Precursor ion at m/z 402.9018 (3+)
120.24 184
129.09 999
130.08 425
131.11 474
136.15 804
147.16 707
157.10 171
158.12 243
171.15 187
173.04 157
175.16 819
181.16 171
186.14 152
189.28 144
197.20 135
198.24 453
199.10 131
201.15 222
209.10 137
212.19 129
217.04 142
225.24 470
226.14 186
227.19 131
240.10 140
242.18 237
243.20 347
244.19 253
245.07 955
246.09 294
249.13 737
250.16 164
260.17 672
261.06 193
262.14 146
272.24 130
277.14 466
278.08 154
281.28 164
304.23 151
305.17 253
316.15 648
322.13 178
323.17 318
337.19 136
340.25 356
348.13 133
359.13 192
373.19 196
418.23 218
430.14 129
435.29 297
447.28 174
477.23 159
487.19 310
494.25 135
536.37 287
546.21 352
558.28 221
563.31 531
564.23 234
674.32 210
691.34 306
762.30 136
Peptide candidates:
1) KNPM(+15.99)ALYILK | high
Mods: oxidation on M4; Chemical formula: C56H95N13O14S; Monoisotopic mass: 1205.6842 Da; Mass error: -0.5 ppm; Intensity explained: 29%; Cleavages seen: 8 of 9; From protein: Hepatic and glial cell adhesion molecule (Hepacam, Q640R3); Position in protein: 307-316; Taxon: Mus musculus; Neutral mass: 1205.684 Da
Ions assigned:
y1	147.16
y2	260.17
y3	373.19
y4	536.37
b2	243.20
b3	340.25
b4	487.19
b5	558.28
y1-H2O	129.09
y2-H2O	242.18
b3-NH3	323.17
imm(Y)	136.15

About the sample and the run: Organism of origin: Mus musculus. The sample: material: spinal cord lysate; extract: SDS-PAGE gel slice, in-gel trypsin digest. Instrument used: Orbitrap Fusion Lumos. Fragment tolerance: 0.5 m/z.